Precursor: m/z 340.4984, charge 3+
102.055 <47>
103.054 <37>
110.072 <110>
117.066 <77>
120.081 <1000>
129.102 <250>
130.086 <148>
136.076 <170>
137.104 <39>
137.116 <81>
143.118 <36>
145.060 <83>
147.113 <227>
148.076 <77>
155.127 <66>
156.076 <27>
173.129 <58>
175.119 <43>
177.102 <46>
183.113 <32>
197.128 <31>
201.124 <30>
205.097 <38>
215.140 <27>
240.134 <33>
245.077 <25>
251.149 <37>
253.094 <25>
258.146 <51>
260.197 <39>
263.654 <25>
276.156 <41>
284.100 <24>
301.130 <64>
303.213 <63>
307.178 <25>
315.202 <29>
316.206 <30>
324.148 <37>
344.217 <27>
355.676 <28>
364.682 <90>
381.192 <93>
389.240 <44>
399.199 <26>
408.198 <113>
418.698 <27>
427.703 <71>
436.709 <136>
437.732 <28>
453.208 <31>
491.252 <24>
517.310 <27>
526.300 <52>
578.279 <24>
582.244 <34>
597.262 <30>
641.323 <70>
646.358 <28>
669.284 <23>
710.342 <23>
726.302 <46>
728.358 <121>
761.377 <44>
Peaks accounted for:
  147.113 y_1
  276.156 y_2
  389.240 y_3
  526.300 y_4
  263.654 y_4(2+)
  641.323 y_5
  728.358 y_6
  364.682 y_6(2+)
  408.198 y_7(2+)
  436.709 y_8(2+)
  205.097 b_2
  129.102 y_1-18
  130.086 y_1-17
  258.146 y_2-18
  710.342 y_6-18
  355.676 y_6-18(2+)
  427.703 y_8-18(2+)
  177.102 a_2
  117.066 int GS-28
  145.060 int GS
  251.149 int HL
  253.094 int DH
  453.208 int SDHL
  102.055 E immonium
  110.072 H immonium
  120.081 F immonium
Candidate peptides:
* FGSSDHLEK: very high
Monoisotopic mass: 1018.4720 Da; Mass error: +1.4 ppm; Observed mass: 1018.473 Da; Residues the ladder does not order: none

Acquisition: Biological source: Homo sapiens. Conditions of this sample: material: prostate tissue, FFPE radical prostatectomy; extract: whole cell protein extract, FASP digest; method: super-SILAC spike-in, SAX fractionation, Q Exactive. For digestion, trypsin was used. Fragmentation | HCD.